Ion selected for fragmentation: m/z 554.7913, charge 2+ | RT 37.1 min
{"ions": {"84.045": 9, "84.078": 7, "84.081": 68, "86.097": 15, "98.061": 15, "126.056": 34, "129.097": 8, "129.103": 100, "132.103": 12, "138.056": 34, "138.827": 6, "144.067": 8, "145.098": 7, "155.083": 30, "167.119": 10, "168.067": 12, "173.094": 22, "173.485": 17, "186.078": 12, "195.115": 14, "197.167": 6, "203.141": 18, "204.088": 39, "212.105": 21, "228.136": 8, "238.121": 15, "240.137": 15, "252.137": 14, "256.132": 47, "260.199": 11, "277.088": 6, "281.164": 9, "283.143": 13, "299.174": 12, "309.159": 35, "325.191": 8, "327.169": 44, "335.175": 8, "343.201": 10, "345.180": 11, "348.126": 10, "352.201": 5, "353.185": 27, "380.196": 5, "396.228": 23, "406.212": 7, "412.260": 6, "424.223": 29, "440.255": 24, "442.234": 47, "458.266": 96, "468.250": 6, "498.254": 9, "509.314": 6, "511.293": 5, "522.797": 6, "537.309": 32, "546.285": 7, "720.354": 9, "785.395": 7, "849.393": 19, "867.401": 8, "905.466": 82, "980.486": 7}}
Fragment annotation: 132.103 is y1 +L; 260.199 is y2 +K; 867.401 is y7; 980.486 is y8 +I; 720.354 is b6; 849.393 is b7 +E; 785.395 is b7-CH4SO; 522.797 is parent-CH4SO^2; 546.285 is parent-NH3^2; 84.045 is imm(E-H2O); 84.081 is imm(K-NH3); 86.097 is imm(L/I)
Candidate peptides:
1) KIMEAM[Oxidation]EKL, 0.75
2) KIM[Oxidation]EAMEKL, 0.15
The peaks do not settle the modification site.
Protein match: Peptidyl-prolyl cis-trans isomerase NIMA-interacting 4 (PIN4, Q9Y237); Location: 50-58; Measured neutral mass: 1107.568 Da

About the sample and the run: Sample species: Homo sapiens. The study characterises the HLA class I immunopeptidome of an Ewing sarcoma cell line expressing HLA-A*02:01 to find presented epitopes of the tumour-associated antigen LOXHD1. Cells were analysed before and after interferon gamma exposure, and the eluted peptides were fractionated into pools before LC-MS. Conditions of this sample: run type: fraction series; strain: SK-N-MC expressing HLA-A*02:01; material: cells; health: Ewing sarcoma; treatment: interferon gamma; dose: 100 IU/mL; time: 24 h; extract: HLA class I peptides (bb7.2 immunoprecipitation); fraction: 10. Sample preparation did not include digestion with a protease. Tandem mass spectra were obtained on Orbitrap Fusion by means of HCD fragmentation.